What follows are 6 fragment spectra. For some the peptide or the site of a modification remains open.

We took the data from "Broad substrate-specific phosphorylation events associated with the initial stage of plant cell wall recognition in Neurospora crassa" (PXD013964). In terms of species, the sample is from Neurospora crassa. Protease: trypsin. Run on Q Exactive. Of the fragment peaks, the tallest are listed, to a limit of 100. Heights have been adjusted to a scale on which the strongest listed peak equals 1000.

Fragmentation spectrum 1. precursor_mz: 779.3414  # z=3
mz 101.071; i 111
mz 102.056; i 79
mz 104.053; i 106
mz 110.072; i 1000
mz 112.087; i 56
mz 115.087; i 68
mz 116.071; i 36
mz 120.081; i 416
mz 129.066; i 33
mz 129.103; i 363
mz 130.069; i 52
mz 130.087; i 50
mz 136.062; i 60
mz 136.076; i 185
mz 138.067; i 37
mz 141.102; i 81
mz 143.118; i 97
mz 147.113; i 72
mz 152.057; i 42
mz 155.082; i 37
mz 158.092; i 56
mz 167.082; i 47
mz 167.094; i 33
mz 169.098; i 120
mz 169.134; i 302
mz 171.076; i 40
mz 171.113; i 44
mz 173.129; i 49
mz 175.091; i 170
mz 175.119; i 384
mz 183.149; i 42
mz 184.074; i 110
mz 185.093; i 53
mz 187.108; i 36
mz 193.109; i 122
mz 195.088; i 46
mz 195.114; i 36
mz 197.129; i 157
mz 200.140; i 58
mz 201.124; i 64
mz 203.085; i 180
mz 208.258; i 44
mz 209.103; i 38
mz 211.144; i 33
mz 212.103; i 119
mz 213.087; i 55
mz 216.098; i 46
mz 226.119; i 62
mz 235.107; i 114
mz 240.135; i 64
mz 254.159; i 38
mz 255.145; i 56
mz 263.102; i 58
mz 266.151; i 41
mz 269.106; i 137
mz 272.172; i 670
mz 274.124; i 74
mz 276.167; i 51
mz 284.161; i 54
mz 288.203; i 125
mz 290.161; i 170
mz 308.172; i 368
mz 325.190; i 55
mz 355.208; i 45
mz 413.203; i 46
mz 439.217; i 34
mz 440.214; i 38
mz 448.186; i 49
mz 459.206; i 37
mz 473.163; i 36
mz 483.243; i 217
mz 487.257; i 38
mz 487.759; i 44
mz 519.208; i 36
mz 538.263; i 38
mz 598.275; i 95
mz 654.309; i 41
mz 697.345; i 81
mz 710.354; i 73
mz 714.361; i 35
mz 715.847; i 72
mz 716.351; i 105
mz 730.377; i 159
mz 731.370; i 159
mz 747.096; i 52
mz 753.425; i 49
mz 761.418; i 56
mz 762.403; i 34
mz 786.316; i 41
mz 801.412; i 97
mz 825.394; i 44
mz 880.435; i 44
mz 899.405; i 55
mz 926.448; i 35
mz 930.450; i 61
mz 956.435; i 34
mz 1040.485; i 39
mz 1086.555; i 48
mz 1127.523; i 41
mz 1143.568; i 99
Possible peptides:
1. AVHMSGAMGGGHGGVEAPMFT[Phospho]PR as its M+2 isotope	99%
Modifications: phosphorylation on T21
Elemental formula: C95H149N30O31PS3
Cleavages seen: 6 of 22
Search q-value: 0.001
Neutral mass: 2335.002 Da (M+2 peak)
Peaks accounted for:
GA-CO internal: 101.071
immonium E: 102.056
immonium M: 104.053
immonium H: 110.072
immonium R-NH3: 112.087
immonium F: 120.081
GA internal: 129.066
AP-CO internal: 141.102
a2+: 143.118
y1-NH3+: 158.092
GH-CO internal: 167.094
AP internal: 169.098
b2+: 171.113
AM-CO internal: 175.091
y1+: 175.119
GH internal: 195.088
AM internal: 203.085
SGA internal: 216.098
y2-H2O+: 254.159
y2-NH3+: 255.145
HM internal: 269.106
y2+: 272.172
b3-H2O+: 290.161
b3+: 308.172
y3-H3PO4+: 355.208
b4+: 439.217
b7+: 654.309
y6-H3PO4+: 730.377
y7-H3PO4+: 801.412
y19-H3PO4++: 899.405
y8-H3PO4+: 930.450
y11-H3PO4+: 1143.568

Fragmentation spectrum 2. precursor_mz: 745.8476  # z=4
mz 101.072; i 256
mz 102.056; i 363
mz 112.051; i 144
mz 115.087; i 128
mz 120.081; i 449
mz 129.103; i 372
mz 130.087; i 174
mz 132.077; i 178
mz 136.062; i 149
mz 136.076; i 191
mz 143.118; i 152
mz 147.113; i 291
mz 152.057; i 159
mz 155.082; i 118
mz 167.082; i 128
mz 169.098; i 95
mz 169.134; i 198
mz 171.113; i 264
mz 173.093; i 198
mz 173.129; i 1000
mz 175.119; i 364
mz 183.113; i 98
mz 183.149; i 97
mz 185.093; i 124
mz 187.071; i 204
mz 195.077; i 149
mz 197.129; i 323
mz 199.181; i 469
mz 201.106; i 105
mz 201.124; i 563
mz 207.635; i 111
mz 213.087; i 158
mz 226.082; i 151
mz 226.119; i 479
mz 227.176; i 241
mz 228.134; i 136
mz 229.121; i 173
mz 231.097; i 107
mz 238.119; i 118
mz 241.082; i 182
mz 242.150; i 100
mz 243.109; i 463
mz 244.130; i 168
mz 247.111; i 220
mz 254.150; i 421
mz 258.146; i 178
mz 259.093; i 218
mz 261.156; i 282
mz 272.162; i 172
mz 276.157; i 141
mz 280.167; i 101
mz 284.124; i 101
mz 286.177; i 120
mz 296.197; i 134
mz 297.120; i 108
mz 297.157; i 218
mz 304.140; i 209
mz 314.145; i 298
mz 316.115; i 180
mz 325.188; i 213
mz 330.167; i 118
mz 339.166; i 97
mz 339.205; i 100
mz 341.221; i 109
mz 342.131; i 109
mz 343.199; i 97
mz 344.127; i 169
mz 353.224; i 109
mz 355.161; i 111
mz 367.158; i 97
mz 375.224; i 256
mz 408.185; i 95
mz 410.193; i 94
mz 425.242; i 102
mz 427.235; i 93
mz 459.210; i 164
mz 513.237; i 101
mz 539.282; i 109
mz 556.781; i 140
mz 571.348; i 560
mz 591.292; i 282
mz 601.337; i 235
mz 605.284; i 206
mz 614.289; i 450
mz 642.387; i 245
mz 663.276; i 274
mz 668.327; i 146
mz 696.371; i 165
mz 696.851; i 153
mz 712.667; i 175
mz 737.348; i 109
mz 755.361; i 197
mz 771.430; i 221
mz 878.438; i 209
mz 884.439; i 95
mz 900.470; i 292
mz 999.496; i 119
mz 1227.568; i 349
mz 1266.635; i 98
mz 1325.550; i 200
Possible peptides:
1. TVEEPQALEETAAVETS[Phospho]DVEEAPVVEK as its M+1 isotope	45%
2. TVEEPQALEETAAVET[Phospho]SDVEEAPVVEK as its M+1 isotope	40%
3. TVEEPQALEET[Phospho]AAVETSDVEEAPVVEK as its M+1 isotope	15%
Neutral mass: 2979.361 Da (M+1 peak)
Peaks accounted for, taking the likeliest candidate:
immonium Q: 101.072
immonium E: 102.056
y1-H2O+: 129.103
y1-NH3+: 130.087
y1+: 147.113
a2+: 173.129
b2-H2O+: 183.113
b2+: 201.124
TAA-H2O internal: 226.119
AAV internal: 242.150
TAA internal: 244.130
y2-H2O+: 258.146
y2+: 276.157
y5++: 286.177
PVV internal: 296.197
PQA internal: 297.157
b3+: 330.167
TAAV internal: 343.199
EPQ internal: 355.161
y3+: 375.224
PVVE internal: 425.242
b4+: 459.210
PQALE internal: 539.282
y5+: 571.348
y6+: 642.387
PQALEE internal: 668.327
b7-H2O+: 737.348
b7+: 755.361
y7+: 771.430
y17-H3PO4++: 878.438
y8+: 900.470
b11+: 1227.568

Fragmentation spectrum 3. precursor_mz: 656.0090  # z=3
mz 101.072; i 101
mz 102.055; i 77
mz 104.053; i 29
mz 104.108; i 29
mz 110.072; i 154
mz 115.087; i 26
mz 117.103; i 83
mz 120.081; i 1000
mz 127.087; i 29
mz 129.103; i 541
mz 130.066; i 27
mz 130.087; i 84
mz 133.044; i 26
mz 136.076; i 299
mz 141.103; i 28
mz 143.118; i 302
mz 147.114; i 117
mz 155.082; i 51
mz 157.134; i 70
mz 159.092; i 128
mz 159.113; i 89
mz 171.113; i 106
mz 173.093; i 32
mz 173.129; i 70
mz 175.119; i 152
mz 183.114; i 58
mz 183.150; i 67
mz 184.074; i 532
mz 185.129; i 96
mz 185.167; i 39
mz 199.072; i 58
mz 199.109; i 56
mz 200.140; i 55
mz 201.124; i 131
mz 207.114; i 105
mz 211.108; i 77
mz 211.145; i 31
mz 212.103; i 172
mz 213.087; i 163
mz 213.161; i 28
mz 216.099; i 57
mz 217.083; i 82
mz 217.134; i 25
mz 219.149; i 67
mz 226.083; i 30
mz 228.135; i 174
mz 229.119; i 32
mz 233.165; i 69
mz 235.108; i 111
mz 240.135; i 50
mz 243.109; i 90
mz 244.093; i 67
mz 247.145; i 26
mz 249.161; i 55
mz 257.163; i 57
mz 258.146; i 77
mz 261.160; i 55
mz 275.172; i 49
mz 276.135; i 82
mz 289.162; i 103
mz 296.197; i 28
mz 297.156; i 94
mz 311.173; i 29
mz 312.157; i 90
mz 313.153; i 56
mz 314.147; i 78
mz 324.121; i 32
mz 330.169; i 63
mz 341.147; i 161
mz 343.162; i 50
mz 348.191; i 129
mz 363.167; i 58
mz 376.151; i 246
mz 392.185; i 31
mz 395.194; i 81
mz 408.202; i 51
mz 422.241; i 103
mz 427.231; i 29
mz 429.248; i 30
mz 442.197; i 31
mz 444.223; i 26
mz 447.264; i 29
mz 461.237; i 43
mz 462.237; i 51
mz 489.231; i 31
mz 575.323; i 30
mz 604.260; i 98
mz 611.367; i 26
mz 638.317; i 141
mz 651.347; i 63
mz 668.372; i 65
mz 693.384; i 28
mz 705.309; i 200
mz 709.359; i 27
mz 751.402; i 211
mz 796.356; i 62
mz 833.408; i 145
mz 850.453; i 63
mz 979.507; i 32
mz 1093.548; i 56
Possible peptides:
1. VQSFIVTPN[Deamidated]EVLSEFQK	60%
2. VQSFIVTPNEVLSEFQK as its M+1 isotope	30%
Neutral mass: 1965.005 Da
Peaks accounted for, taking the likeliest candidate:
immonium Q: 101.072
immonium E: 102.055
immonium F: 120.081
y1-H2O+: 129.103
y1-NH3+: 130.087
y1+: 147.114
a2+: 200.140
b2-NH3+: 211.108
b2+: 228.135
y2-H2O+: 257.163
y2-NH3+: 258.146
y2+: 275.172
b3-H2O+: 297.156
LSE-H2O internal: 312.157
LSE internal: 330.169
SFI internal: 348.191
QSF internal: 363.167
y3+: 422.241
b4-H2O+: 444.223
SFIV internal: 447.264
b4+: 462.237
b5+: 575.323
y5+: 638.317
y6+: 751.402
y8+: 979.507

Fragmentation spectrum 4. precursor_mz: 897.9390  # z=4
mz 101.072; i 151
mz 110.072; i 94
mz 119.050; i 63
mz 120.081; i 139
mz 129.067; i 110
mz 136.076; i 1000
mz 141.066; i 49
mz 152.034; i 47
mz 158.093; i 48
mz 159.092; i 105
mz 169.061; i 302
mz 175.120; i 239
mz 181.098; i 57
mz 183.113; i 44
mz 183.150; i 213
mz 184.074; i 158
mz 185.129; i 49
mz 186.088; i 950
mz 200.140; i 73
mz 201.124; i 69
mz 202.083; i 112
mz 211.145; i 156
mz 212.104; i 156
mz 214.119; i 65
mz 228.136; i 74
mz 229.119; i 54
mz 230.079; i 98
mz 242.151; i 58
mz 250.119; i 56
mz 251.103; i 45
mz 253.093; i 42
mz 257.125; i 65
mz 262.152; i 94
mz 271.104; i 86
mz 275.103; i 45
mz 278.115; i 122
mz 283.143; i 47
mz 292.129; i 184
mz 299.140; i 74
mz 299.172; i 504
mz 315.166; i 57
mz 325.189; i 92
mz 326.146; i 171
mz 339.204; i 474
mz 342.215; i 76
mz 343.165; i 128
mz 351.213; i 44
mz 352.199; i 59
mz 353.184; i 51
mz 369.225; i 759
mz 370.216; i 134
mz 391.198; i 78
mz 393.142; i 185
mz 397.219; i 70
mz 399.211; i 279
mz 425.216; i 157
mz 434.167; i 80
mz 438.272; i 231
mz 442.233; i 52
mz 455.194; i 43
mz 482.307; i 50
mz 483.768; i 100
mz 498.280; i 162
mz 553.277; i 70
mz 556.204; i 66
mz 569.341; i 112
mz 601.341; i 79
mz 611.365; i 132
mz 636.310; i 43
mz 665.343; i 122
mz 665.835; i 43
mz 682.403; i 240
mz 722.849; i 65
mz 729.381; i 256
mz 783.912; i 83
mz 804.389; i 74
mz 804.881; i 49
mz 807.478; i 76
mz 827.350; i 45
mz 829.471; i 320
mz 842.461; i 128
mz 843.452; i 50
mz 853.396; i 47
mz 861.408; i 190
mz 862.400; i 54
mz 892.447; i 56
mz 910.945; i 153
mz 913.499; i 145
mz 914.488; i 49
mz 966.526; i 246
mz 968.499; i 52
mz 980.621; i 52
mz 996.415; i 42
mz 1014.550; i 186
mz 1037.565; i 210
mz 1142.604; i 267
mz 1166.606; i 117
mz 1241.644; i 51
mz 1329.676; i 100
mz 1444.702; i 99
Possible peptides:
1. GQLAPIQVYQYYNDLVNYDYEAHFALVHSR as its M+2 isotope	65%
2. GQLAPIQVYQYYN[Deamidated]DLVNYDYEAHFALVHSR as its M+1 isotope	25%
3. GQLAPIQVYQ[Deamidated]YYNDLVNYDYEAHFALVHSR as its M+1 isotope	5%
Neutral mass: 3587.727 Da (M+2 peak)
Peaks accounted for, taking the likeliest candidate:
immonium Q: 101.072
immonium H: 110.072
immonium F: 120.081
immonium Y: 136.076
a2+: 158.093
b2-NH3+: 169.061
y1+: 175.120
PI-CO internal: 183.150
LA internal: 185.129
b2+: 186.088
DL-CO internal: 201.124
ND-CO internal: 202.083
PI internal: 211.145
VN internal: 214.119
y6+++: 228.136
DL internal: 229.119
ND internal: 230.079
QL internal: 242.151
YN-CO internal: 250.119
y2+: 262.152
YN internal: 278.115
YQ internal: 292.129
b3+: 299.172
PIQ internal: 339.204
NDL internal: 343.165
b4-H2O+: 352.199
b4-NH3+: 353.184
QVY internal: 391.198
YND internal: 393.142
y3+: 399.211
PIQV internal: 438.272
NDLV internal: 442.233
YQY internal: 455.194
y8++: 483.768
y4+: 498.280
YYND internal: 556.204
PIQVY internal: 601.341
y5+: 611.365
y11++: 665.343
y6+: 682.403
y12++: 722.849
y13++: 804.389
b8+: 807.478
y7+: 829.471
y14++: 861.408
y15++: 910.945
y8+: 966.526
y9+: 1037.565
y10+: 1166.606
y11+: 1329.676
y12+: 1444.702

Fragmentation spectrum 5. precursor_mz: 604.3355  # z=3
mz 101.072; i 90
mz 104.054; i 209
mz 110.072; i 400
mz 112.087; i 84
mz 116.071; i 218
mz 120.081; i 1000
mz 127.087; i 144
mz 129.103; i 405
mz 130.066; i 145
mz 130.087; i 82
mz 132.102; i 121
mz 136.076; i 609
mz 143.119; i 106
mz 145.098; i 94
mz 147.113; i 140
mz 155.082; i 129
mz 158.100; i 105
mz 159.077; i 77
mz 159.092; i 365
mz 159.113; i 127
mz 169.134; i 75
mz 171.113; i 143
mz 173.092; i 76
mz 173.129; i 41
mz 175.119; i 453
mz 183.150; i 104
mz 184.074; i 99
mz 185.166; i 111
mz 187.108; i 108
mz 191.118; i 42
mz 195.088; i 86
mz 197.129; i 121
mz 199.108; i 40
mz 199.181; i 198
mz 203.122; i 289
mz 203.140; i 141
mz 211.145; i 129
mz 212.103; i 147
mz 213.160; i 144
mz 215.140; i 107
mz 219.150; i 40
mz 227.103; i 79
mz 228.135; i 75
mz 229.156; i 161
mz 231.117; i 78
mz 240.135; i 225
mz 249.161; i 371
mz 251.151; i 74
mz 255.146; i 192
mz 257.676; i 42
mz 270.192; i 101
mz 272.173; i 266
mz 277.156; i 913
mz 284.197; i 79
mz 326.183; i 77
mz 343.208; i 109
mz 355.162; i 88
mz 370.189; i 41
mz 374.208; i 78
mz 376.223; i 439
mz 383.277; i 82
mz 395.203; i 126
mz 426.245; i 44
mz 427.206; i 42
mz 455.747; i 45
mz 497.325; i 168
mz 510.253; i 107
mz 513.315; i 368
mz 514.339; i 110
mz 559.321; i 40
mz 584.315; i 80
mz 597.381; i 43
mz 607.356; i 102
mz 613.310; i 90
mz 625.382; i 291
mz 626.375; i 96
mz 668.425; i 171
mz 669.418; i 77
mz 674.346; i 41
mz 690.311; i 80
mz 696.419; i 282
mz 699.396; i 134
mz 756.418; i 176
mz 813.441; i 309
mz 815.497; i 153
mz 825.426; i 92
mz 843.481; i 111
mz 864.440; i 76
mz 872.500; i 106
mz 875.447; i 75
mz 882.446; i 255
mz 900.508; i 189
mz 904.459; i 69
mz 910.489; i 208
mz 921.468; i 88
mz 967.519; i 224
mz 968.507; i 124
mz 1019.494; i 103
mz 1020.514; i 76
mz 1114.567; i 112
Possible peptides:
1. RILNQAFGPGGWGLAPR as its M+1 isotope	99%
Modifications: none
Elemental formula: C83H128N26O20
Cleavages seen: 14 of 16
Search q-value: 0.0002
Neutral mass: 1809.985 Da (M+1 peak)
Peaks accounted for:
immonium Q: 101.072
immonium R-NH3: 112.087
immonium F: 120.081
b2-NH3++: 127.087
immonium W: 159.092
y1+: 175.119
GPG internal: 212.103
b4++: 249.161
y2-NH3+: 255.146
b2+: 270.192
y2+: 272.173
y3-NH3+: 326.183
y3+: 343.208
b3+: 383.277
y9++: 455.747
b4+: 497.325
y5+: 513.315
a5+: 597.381
b5-H2O+: 607.356
b5+: 625.382
a6+: 668.425
b6+: 696.419
y6+: 699.396
y7+: 756.418
y8+: 813.441
b7+: 843.481
b8+: 900.508
y9+: 910.489
y10+: 967.519
y11+: 1114.567

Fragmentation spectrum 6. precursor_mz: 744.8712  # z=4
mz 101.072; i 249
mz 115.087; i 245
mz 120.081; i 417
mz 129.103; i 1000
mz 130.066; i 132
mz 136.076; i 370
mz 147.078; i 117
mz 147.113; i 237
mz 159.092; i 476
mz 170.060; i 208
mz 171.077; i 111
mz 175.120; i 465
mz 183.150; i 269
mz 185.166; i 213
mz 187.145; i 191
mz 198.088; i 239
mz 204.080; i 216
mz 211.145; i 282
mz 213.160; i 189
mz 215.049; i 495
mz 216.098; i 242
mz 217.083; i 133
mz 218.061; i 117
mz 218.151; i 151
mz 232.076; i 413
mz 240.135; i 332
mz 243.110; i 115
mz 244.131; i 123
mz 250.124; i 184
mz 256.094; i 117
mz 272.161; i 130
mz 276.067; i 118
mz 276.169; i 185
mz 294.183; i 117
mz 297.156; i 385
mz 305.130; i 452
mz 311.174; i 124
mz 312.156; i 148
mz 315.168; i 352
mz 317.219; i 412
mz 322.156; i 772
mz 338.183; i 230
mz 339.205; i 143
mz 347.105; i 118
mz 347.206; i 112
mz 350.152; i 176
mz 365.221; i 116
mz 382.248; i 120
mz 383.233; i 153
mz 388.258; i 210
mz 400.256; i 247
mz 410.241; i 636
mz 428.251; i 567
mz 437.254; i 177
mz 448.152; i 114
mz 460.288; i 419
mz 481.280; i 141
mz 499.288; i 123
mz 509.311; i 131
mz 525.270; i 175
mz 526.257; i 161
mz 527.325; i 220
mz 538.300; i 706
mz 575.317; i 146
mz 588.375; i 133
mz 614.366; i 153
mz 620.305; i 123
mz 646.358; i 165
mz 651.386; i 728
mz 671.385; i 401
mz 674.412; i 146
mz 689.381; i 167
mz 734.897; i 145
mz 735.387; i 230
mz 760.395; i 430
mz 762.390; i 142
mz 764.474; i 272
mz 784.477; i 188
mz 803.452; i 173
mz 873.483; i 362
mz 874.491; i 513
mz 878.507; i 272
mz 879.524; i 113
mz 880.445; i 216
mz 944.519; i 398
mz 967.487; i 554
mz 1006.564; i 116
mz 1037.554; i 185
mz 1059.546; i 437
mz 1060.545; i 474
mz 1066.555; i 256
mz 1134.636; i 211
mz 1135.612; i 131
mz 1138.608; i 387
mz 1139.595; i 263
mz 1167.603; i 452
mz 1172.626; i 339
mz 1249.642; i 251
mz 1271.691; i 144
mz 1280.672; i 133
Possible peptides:
1. AC[Carbamidomethyl]DTIEKFEQLDFKDQQNLLTVYR as its M+2 isotope	95%
Modifications: carbamidomethylation on C2
Elemental formula: C131H204N34O43S
Cleavages seen: 14 of 23
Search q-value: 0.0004
Neutral mass: 2975.456 Da (M+2 peak)
Peaks accounted for:
immonium Q: 101.072
immonium F: 120.081
immonium Y: 136.076
y1+: 175.120
a2+: 204.080
b2+: 232.076
y2+: 338.183
b3+: 347.105
y3+: 437.254
b4+: 448.152
y4+: 538.300
y5+: 651.386
y11++: 689.381
y6+: 764.474
y7+: 878.507
y8+: 1006.564
y9+: 1134.636
y10+: 1249.642